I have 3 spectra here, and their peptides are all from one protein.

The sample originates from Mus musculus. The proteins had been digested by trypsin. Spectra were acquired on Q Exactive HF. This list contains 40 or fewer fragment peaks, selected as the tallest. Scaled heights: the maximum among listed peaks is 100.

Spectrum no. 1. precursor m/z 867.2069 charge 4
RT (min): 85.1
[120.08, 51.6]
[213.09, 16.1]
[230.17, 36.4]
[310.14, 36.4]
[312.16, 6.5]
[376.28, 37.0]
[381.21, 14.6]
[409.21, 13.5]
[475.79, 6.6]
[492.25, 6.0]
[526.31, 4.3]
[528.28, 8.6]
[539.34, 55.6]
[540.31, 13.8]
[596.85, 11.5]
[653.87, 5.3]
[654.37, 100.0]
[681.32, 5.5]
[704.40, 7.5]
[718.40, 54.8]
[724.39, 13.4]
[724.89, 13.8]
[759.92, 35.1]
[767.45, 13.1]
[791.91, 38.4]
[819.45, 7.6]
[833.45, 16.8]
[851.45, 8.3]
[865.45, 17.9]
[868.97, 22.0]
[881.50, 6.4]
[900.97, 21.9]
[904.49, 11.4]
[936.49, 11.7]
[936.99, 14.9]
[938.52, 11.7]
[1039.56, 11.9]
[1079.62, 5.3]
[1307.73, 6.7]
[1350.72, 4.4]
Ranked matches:
* (+229.16)-FSK(+229.16)EEIDQM(+15.99)FAAFPPDVTGNLDYK(+229.16), high, 99%
Marked peaks:
mz,ion
654.37,y3
539.34,y2
718.40,b8^2
120.08,Imm-F
791.91,b9^2
376.28,y1
230.17,intact tag
310.14,int. PPD
900.97,b11^2
865.45,b10^2
213.09,int. PD
936.99,b12^2 iso1
724.89,y11^2 iso1
540.31,b5^2
409.21,int. PPDV
724.39,y11^2
767.45,y4
1039.56,y7
936.49,b12^2
938.52,y6
596.85,b6^2
1307.73,b7
475.79,b4^2
312.16,int. PDV
881.50,y5
1079.62,b5
1350.72,y10

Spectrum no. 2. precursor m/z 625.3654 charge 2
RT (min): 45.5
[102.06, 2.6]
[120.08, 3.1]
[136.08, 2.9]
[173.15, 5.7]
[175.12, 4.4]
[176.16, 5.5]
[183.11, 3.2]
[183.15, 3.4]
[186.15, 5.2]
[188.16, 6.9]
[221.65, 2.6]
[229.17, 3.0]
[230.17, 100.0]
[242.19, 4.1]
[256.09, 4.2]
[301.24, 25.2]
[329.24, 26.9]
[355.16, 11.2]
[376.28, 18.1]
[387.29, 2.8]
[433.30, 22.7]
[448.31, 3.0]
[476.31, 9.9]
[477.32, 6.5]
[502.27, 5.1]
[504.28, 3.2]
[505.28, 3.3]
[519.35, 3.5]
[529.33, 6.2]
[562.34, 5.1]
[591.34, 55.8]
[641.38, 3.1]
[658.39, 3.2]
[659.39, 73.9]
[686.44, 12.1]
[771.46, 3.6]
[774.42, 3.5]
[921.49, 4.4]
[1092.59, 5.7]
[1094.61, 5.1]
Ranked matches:
* (+229.16)-VFDPEGK(+229.16), high, 99%
Marked peaks:
mz,ion
230.17,intact tag
659.39,y4
591.34,b3
329.24,b1
301.24,a1
433.30,y2
376.28,y1
476.31,b2
562.34,y3
921.49,y6
774.42,y5
120.08,Imm-F
641.38,y4-H2O
448.31,a2
102.06,Imm-E

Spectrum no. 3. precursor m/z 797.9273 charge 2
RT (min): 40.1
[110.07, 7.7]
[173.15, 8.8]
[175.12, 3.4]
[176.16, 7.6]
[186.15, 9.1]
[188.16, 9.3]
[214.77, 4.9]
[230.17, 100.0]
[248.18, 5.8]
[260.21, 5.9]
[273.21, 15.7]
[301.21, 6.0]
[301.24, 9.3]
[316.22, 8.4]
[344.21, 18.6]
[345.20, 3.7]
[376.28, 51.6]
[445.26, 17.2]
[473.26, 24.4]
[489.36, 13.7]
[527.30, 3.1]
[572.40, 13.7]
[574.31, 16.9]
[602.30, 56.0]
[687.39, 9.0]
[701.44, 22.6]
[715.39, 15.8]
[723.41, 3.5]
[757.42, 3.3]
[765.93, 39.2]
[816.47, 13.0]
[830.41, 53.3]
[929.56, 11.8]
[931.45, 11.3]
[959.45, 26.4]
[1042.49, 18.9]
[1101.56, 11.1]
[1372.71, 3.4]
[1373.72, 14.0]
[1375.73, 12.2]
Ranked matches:
* (+229.16)-NEEIDEM(+15.99)IK(+229.16), high, 99%
Marked peaks:
mz,ion
230.17,intact tag
602.30,b3
830.41,b5
376.28,y1
765.93,precursor-CH4SO^2
959.45,b6
473.26,b2
701.44,y4-CH4SO
1042.49,b7-CH4SO
344.21,b1
445.26,a2
574.31,a3
715.39,b4
489.36,y2
572.40,y3-CH4SO
816.47,y5-CH4SO
929.56,y6-CH4SO
687.39,a4
316.22,a1

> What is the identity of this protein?
Myosin regulatory light chain 2, ventricular/cardiac muscle isoform (Myl2, P51667).

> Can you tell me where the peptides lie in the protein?
NEEIDEMIK (63-71), VFDPEGK (105-111), FSKEEIDQMFAAFPPDVTGNLDYK (130-153).

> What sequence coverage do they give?
A total of 40 of 166 residues (24%).